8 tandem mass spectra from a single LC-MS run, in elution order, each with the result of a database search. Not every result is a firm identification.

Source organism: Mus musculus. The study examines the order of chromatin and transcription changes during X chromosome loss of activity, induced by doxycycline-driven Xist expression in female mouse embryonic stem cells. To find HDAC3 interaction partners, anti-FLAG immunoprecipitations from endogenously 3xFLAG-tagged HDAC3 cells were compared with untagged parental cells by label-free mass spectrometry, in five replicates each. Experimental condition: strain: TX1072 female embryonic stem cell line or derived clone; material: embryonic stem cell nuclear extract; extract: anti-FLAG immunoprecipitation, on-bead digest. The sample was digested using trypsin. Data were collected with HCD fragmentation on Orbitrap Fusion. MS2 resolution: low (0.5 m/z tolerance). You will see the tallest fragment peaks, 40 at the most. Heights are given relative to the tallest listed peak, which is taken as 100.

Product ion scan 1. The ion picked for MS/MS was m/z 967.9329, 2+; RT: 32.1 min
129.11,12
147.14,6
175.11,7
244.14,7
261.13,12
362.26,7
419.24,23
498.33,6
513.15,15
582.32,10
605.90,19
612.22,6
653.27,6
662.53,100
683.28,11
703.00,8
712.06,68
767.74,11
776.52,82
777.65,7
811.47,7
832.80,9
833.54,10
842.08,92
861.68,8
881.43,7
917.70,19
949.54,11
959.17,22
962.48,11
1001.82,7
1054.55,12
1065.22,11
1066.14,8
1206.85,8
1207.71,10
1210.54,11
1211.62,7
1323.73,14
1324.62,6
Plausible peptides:
  TC(+31.99)M(+15.99)EVLRENQTYGTNK, 85%
PTMs: dioxidation on C2 and oxidation on M3; Formula: C77H127N23O31S2; Calculated monoisotopic mass: 1933.8510 Da
Fragment assignments:
- y1 +K, 147.14
- y2 +N, 261.13
- y3 +T, 362.26
- y4 +G, 419.24
- y5 +Y, 582.32
- y6 +T, 683.28
- y7 +Q, 811.47
- y9 +EN, 1054.55
- y10 +R, 1210.54
- y10++, 605.90
- y11 +L, 1323.73
- y11++, 662.53
- y12++ +V, 712.06
- y13++ +E, 776.52
- y15++ +C(+31.99)M(+15.99), 917.70
- b4, 513.15
- b5 +V, 612.22
- b7 +LR, 881.43
- y1-H2O, 129.11
- y2-NH3, 244.14
- y11-H2O++, 653.27
- y12-H2O++, 703.00
- precursor-H2O++, 959.17
- y10 M+1, 1211.62
- y11 M+1, 1324.62

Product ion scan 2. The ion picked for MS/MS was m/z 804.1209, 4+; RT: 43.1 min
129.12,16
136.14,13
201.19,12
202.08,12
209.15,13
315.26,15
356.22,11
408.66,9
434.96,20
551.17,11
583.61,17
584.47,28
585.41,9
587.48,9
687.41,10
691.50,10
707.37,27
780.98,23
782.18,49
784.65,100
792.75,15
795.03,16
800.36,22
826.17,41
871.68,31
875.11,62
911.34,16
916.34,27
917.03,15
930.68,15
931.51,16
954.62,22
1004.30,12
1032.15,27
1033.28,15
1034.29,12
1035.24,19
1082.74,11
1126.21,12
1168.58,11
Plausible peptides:
  NSLSSLPTYSTGGAEPTTNS(+79.97)PGGHLPSHGPGR, 70%
  NSLSSLPTYSTGGAEPTT(+79.97)NSPGGHLPSHGPGR, 5%
  NSLSSLPTYSTGGAEPT(+79.97)TNSPGGHLPSHGPGR, 5%
Fragment assignments, taking the likeliest candidate:
- y7, 707.37
- y12, 1168.58
- y17++, 875.11
- y21++, 1032.15
- y22++ +T, 1082.74
- y23++ +S, 1126.21
- y26+++ +PTY, 871.68
- b2 +NS, 202.08
- b3 +L, 315.26
- b8, 800.36
- b16++, 782.18
- y20-H3PO4++, 954.62
- y17-H3PO4++ or y16++, 826.17
- immonium Y, 136.14

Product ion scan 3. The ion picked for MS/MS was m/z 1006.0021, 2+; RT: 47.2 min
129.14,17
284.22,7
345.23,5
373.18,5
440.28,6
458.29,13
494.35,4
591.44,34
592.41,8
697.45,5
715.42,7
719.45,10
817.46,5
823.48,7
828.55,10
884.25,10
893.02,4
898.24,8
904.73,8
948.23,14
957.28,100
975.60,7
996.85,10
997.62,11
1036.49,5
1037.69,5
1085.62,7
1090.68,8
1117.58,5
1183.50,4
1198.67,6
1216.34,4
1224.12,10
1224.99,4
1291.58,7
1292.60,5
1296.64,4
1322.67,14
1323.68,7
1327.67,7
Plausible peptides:
  SEKLKELFDYS(+79.97)PPLHK, 99%
PTMs: phosphorylation on S11; Formula: C90H140N21O29P; Calculated monoisotopic mass: 2009.9863 Da
Fragment assignments:
- y2 +HK, 284.22
- y4 +PL, 494.35
- y5 +P, 591.44
- y8 +DYS(+79.97), 1036.49
- y9 +F, 1183.50
- y10 +L, 1296.64
- y14++, 898.24
- b3 +SEK, 345.23
- b4 +L, 458.29
- b6 +KE, 715.42
- b7 +L, 828.55
- b8 +F, 975.60
- b9 +D, 1090.68
- y1-H2O, 129.14
- y7-H3PO4, 823.48
- y9-H3PO4, 1085.62
- y10-H3PO4, 1198.67
- y11-H3PO4, 1327.67
- b4-H2O, 440.28
- b6-H2O, 697.45
- b11-H3PO4, 1322.67
- b15-H3PO4++, 884.25
- precursor-H3PO4++, 957.28
- precursor-H2O++, 996.85
- b11-H3PO4 M+1, 1323.68

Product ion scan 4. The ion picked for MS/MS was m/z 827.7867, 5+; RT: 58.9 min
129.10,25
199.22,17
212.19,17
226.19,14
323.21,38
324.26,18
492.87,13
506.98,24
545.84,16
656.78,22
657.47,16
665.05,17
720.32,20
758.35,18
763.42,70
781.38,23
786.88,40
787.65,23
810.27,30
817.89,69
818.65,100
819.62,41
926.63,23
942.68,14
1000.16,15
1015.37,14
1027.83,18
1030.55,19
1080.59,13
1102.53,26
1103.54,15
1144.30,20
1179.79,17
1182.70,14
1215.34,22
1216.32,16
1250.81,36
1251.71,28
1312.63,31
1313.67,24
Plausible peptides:
  HWKDNTFTPFLNEHDFQEAAAPPQPLSEQSSADNHK isolated at M+1, 80%
  HWKDNTFTPFLN(+0.98)EHDFQEAAAPPQPLSEQSSADNHK, 5%
Fragment assignments, taking the likeliest candidate:
- y7, 758.35
- y10 +SEQ, 1102.53
- y12 +PL, 1312.63
- y12++, 656.78
- y15++ +PPQ, 817.89
- b8, 1030.55
- b18++, 1144.30
- b18+++, 763.42
- b19++ +A, 1179.79
- b19+++, 786.88
- b20++ +A, 1215.34
- b21++ +A, 1250.81
- y1-H2O, 129.10
- y9 or b16++, 1015.37
- y10 M+1, 1103.54
- y12 M+1, 1313.67

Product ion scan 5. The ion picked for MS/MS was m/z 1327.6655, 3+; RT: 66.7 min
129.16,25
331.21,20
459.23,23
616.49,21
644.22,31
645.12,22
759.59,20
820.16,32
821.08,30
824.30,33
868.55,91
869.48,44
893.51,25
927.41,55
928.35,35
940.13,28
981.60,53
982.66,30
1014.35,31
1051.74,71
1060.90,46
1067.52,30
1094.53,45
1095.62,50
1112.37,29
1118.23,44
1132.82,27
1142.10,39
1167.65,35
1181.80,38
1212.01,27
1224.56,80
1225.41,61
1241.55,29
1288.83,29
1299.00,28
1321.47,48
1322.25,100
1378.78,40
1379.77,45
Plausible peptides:
  RQETEGPEPAEPQATEQPQMVSAEAGHLLPAAAVQAIK isolated at M+1, 90%
PTMs: none; Formula: C170H275N49O59S; Calculated monoisotopic mass: 3978.9745 Da
Fragment assignments:
- y3 +AIK, 331.21
- y4 +Q, 459.23
- y9, 868.55
- y10 +L, 981.60
- y12++ +HL, 616.49
- y13 +G, 1288.83
- y17++, 824.30
- y21++, 1051.74
- y27++, 1378.78
- b5, 644.22
- b8 +GPE, 927.41
- b10 +PA, 1095.62
- b11 +E, 1224.56
- b17++, 940.13
- b20++ +PQM, 1118.23
- b21++ +V, 1167.65
- a1 or y1-H2O, 129.16
- y11 or b31+++, 1094.53
- y9 M+1, 869.48
- b8 M+1, 928.35
- y10 M+1, 982.66
- b11 M+1, 1225.41

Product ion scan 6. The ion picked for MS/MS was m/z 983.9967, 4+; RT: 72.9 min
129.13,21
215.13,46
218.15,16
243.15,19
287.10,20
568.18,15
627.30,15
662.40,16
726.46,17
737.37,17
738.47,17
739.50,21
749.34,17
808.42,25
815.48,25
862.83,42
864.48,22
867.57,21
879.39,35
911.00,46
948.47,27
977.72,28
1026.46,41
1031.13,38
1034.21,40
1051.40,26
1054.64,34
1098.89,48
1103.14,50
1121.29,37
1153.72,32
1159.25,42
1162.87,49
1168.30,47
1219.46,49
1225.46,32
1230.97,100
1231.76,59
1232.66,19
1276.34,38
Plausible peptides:
  EISQDSLAARDGNIQEGDVVLKINGTVTENMSLTDAK isolated at M+1, 55%
Fragment assignments:
- y2 +AK, 218.15
- y8, 879.39
- y21++, 1103.14
- y33+++, 1159.25
- y35+++ +SQ, 1230.97
- b2 +EI, 243.15
- b5++ +SQD, 287.10
- b16++, 864.48
- y1-H2O, 129.13
- a2, 215.13

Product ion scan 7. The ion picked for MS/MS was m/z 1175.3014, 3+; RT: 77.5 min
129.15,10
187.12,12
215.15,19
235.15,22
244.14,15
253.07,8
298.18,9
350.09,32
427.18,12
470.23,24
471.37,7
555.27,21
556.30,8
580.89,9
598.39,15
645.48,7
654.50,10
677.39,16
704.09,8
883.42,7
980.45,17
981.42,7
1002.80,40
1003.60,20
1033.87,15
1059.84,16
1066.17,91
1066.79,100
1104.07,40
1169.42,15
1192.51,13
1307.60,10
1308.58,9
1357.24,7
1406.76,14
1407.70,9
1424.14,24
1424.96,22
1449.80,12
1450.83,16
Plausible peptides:
  TILPHDPTADVFVIPAEEKPVEIQWVKPEPK isolated at M+1, 85%
  TILPHDPTADVFVIPAEEKPVEIQ(+0.98)WVKPEPK, 5%
PTMs: none; Formula: C165H256N38O47; Calculated monoisotopic mass: 3521.8810 Da
Fragment assignments, taking the likeliest candidate:
- y2 +PK, 244.14
- y4 +PE, 470.23
- y5 +K, 598.39
- y7 +WV, 883.42
- y12, 1449.80
- y17++, 1002.80
- y25++, 1424.14
- y27+++ +HD, 1033.87
- y28+++ +P, 1066.17
- y29+++ +L, 1104.07
- b2 +TI, 215.15
- b6, 677.39
- b11++, 580.89
- b12 +F, 1307.60
- b12++, 654.50
- b13 +V, 1406.76
- b13++, 704.09
- y1-H2O, 129.15
- b12-H2O++, 645.48
- a2 or y3++, 187.12
- y4 M+1, 471.37
- b12 M+1, 1308.58
- b13 M+1, 1407.70

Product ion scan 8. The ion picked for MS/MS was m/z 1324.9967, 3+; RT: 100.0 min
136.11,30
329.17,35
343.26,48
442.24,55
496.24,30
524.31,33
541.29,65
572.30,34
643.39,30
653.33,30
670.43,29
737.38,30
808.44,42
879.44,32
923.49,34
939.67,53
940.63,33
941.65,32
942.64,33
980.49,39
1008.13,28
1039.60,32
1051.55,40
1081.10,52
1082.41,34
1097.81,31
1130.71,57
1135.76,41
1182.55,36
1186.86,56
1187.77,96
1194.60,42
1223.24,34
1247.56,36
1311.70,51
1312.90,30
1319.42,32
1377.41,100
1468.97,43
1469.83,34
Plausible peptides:
  LVDNVEGPVISSN(+0.98)GSMPLMFRGEEVVEFPQEELPVK, 55%
  LVDNVEGPVISSNGSMPLMFRGEEVVEFPQEELPVK isolated at M+1, 15%
Fragment assignments, taking the likeliest candidate:
- y3 +PVK, 343.26
- y8, 939.67
- y18++, 1082.41
- b4, 442.24
- b5 +V, 541.29
- b6 +E, 670.43
- b9 +GPV, 923.49
- b5-NH3, 524.31
- b6-NH3, 653.33
- y8 M+1, 940.63